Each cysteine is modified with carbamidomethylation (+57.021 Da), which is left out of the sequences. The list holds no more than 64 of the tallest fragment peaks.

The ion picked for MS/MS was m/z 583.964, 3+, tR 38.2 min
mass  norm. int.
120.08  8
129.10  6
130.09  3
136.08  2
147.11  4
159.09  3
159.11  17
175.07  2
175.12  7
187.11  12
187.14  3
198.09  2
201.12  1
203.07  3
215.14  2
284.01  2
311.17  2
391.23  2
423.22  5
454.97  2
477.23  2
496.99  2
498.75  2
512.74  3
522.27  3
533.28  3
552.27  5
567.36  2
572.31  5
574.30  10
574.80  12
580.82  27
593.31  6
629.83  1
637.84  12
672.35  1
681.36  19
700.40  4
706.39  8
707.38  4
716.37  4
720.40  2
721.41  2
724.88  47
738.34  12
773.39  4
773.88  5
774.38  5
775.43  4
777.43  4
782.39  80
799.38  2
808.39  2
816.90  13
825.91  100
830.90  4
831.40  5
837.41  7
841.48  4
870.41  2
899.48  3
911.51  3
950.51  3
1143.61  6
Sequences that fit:
#1 VSDSSNPFLNRMLNR, probability 99%
Source protein: Carbonic anhydrase-related protein 10 (CA10, Q9NS85); Organism: Homo sapiens; Measured neutral mass: 1748.870 Da
Peak annotations: y14 2+ (825.91), y13 2+ (782.39), y12 2+ (724.88), y9 2+ (580.82), y11 2+ (681.36), a2 (159.11), y14-H2O 2+ (816.90), b2 (187.11), y10 2+ (637.84), imm F (120.08), y1 (175.12), y9-NH3 (1143.61), y13-NH3 2+ 13C (774.38), y9-NH3 2+ (572.31), y13-NH3 2+ (773.88), y13-H2O 2+ (773.39), y12-NH3 2+ (716.37), SD internal (203.07), y7-NH3 (899.48), y4 (533.28), SS internal (175.07)

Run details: Sample organism: Homo sapiens. Proteolysis was carried out with trypsin. Frag. method: HCD.